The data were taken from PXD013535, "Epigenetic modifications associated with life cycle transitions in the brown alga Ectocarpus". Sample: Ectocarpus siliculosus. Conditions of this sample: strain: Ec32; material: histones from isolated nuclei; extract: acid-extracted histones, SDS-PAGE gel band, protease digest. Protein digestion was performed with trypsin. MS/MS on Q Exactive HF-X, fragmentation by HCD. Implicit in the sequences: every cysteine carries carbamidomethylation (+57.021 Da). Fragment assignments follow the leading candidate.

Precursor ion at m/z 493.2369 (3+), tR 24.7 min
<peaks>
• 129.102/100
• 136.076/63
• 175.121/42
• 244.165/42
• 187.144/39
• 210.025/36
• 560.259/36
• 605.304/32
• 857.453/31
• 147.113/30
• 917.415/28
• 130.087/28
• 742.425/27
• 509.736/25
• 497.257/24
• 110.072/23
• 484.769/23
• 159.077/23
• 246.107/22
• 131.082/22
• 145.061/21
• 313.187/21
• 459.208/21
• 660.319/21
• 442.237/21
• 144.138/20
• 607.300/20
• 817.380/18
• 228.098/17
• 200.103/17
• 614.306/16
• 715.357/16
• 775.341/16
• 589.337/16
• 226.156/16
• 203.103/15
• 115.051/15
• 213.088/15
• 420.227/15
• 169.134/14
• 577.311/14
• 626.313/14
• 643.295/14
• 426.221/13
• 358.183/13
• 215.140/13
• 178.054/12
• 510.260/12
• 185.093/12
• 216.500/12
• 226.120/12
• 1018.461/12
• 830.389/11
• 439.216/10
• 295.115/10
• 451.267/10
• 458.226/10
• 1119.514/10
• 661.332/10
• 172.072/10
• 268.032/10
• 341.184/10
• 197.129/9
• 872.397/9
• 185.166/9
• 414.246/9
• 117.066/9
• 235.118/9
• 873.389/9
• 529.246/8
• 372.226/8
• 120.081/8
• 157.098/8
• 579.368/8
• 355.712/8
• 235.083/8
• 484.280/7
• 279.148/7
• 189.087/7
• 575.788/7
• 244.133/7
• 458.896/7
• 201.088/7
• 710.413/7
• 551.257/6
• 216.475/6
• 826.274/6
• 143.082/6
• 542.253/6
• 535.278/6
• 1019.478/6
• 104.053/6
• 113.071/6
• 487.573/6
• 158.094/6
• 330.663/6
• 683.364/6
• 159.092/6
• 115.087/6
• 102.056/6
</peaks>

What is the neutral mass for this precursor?
Taking the proton mass 1.00728 off the m/z and then multiplying by 3 gives 1476.689 Da.

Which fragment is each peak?
* 147.113 = y1 +K
* 420.227 = y3 +CI
* 279.148 = y4^2 +H
* 614.306 = y5 +G
* 715.357 = y6 +T
* 358.183 = y6^2
* 830.389 = y7 +D
* 917.415 = y8 +S
* 459.208 = y8^2
* 1018.461 = y9 +T
* 509.736 = y9^2
* 1119.514 = y10 +T
* 560.259 = y10^2
* 145.061 = b2 +SG
* 246.107 = b3 +T
* 129.102 = y1-H2O
* 130.087 = y1-NH3
* 551.257 = y10-H2O^2
* 228.098 = b3-H2O
* 341.184 = b4-H2O
* 442.237 = b5-H2O
* 117.066 = a2
* 110.072 = immonium H

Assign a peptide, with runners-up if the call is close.
- SGTITTSDTGHCIK (confidence 0.99)

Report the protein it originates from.
EF2, translation elongation factor 2 (EF2, D7FZQ6), residues 505 to 518.

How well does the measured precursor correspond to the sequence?
The deviation from the calculated m/z of 493.2366 is +0.7 ppm.